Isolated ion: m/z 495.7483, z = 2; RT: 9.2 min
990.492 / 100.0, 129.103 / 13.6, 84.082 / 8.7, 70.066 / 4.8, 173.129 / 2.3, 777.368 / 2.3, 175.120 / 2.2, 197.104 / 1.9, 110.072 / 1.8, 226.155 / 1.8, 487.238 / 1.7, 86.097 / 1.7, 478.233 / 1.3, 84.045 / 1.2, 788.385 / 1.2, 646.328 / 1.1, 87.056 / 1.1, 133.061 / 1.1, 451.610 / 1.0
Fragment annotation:
- 84.05: Imm-Q-NH3
- 87.06: Imm-N
- 175.12: y1
- 197.10: b2-NH3
- 487.24: precursor-NH3++
- 646.33: y6
- 777.37: y7
- 990.49: precursor
Candidate sequences:
1. GRMNQGTAR: 90%
PTMs: none; Theoretical neutral mass: 989.4825 Da; Share of listed intensity explained: 74%; Cleavages seen: 3 of 8; From protein: Matrin-3 (MATR3, P43243); Neutral mass: 989.482 Da

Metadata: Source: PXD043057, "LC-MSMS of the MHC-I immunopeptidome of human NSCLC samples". The sample derives from Homo sapiens. Protease treatment was omitted before the peptides were measured. Mass spectrometer used: orbitrap.